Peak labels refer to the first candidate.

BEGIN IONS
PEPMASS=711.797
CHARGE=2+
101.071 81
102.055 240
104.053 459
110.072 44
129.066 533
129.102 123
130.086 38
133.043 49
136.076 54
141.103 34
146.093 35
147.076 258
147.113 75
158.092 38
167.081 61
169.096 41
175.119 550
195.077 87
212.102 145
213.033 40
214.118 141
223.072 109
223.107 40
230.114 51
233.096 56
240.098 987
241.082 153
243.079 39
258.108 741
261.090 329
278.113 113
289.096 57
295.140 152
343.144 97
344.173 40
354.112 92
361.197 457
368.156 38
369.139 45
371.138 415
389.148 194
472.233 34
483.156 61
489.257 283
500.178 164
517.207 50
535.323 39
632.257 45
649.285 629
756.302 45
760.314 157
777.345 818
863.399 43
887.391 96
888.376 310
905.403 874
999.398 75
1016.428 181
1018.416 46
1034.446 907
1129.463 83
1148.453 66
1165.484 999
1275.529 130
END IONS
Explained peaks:
ion	m/z
y1	175.119
y2	361.197
y3	489.257
y4	649.285
y5	777.345
y6	905.403
y7	1034.446
y8	1165.484
b2	258.108
b3	389.148
y1-NH3	158.092
y2-NH3	344.173
y3-NH3	472.233
y4-NH3	632.257
y5-NH3	760.314
y6-NH3	888.376
y7-H2O	1016.428
y8-NH3	1148.453
y9-H2O	1275.529
b2-H2O	240.098
b2-NH3	241.082
b3-H2O	371.138
b4-H2O	500.178
b6-H2O	756.302
a1	102.055
a2	230.114
int. ME-CO	233.096
int. ME-H2O	243.079
int. ME	261.090
int. QC[+57.0215]	289.096
int. QMEQ	517.207
imm. Q	101.071
imm. M	104.053
imm. C(cam)	133.043
Possible identities:
1. EQMEQQC[+57.0215]QWR	firm
Theoretical neutral mass: 1421.5816 Da; Matched intensity: 79%; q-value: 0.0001; Source protein: Beta-crystallin A2 (cryba2a, Q6IQU2); Location: 5-14; Organism: Danio rerio; Measured neutral mass: 1421.579 Da

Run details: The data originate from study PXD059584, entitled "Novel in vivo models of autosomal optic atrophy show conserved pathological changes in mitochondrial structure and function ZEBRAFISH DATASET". The sample analysed here came from Danio rerio. Experimental condition: material: larval heads. The peptides come from proteins digested with trypsin. These spectra were measured on Q Exactive. Fragment peaks have been charge-reduced to 1+ wherever their charge could be determined.